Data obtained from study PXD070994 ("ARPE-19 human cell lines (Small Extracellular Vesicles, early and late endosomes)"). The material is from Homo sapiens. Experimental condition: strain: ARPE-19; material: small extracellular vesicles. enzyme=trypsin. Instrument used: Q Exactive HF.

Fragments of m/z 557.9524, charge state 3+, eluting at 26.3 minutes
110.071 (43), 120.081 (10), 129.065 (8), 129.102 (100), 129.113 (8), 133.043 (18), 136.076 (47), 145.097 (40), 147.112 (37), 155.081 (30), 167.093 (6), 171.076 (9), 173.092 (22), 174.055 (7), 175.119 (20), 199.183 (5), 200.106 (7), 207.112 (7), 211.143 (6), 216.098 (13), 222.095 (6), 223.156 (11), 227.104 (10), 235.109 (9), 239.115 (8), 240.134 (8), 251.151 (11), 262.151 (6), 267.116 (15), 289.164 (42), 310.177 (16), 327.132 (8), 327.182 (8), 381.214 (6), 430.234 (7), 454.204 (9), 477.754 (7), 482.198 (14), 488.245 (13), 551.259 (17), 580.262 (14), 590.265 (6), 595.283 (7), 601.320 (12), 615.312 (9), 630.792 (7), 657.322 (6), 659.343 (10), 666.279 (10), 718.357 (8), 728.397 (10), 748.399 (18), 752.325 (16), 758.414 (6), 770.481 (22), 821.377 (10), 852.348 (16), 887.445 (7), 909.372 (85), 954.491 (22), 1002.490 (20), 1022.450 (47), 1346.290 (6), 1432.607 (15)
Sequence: KQ[+0.9840]TAC[+57.0215]KPEIAYAYK
Match probability: 95%
Alternatives: -
Modified residues: deamidation on Q2 and carbamidomethylation on C5
Molecular formula: C75H118N18O23S
Cleavages seen: 9 of 13
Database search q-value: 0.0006
Source protein: Complement C5 (C5, P01031)
Species: Homo sapiens
Precursor neutral mass: 1670.835 Da
Order not shown by the fragments: K1-T3, P7-E8, A10-Y11
Peak labels:
  147.112 y(1)+
  310.177 y(2)+
  381.214 y(3)+
  615.312 y(5)+
  728.397 y(6)+
  954.491 y(8)+
  477.754 y(8)++
  657.322 y(11)++
  430.234 b(4)+
  590.265 b(5)+
  718.357 b(6)+
  129.102 y(1)-H2O+
  240.134 b(2)-H2O+
  133.043 imm(C(cam))
  136.076 imm(Y)